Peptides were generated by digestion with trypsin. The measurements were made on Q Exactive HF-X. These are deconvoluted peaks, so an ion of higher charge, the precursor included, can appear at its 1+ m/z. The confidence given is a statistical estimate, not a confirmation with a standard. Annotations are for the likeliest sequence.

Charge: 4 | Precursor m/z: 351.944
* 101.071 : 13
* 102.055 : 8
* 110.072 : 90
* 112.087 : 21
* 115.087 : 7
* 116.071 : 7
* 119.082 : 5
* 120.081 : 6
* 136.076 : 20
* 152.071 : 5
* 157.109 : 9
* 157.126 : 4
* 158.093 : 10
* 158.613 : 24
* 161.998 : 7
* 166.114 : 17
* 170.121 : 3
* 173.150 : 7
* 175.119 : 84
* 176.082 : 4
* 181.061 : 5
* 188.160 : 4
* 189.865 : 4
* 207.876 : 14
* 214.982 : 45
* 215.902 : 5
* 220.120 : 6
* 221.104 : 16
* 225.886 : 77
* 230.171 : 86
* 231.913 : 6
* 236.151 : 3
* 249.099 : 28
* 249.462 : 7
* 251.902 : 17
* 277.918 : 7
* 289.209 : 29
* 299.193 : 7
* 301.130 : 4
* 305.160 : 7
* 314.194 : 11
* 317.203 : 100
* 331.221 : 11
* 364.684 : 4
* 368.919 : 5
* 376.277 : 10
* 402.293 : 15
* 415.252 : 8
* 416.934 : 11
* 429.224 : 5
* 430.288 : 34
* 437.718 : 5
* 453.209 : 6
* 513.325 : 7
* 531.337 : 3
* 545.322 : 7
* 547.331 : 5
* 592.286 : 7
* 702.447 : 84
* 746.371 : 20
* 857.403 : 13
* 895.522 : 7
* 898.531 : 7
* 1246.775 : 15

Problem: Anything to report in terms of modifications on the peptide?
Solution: Yes - a TMT 6/10/11-plex tag on the N-terminus.

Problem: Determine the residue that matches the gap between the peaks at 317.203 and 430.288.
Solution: The spacing of 113.085 matches leucine or isoleucine (L/I), whose residue mass is 113.084.

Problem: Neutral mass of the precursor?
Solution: 1403.747 Da, found by subtracting 1.00728 from the m/z and multiplying the difference by 4.

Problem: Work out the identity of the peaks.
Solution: 175.119 (y1) | 331.221 (y2) | 166.114 (y2²⁺) | 305.160 (y4²⁺) | 746.371 (y5) | 249.462 (y5³⁺) | 437.718 (y6²⁺) | 317.203 (b1) | 430.288 (b2) | 531.337 (b3) | 157.109 (y1-H2O) | 158.093 (y1-NH3) | 314.194 (y2-NH3) | 429.224 (y3-NH3) | 592.286 (y4-NH3) | 364.684 (y5-H2O²⁺) | 857.403 (y6-NH3) | 513.325 (b3-H2O) | 289.209 (a1) | 402.293 (a2) | 301.130 (HY internal) | 101.071 (imm Q) | 110.072 (imm H) | 112.087 (imm R-NH3) | 136.076 (imm Y) | 230.171 (intact tag)

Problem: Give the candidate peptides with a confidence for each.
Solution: (tmt)-SLTQHYDRR
ID confidence: 99%
Lower-ranked matches: n/a

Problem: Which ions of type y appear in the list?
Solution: y1, y2, y4, y5 and y6.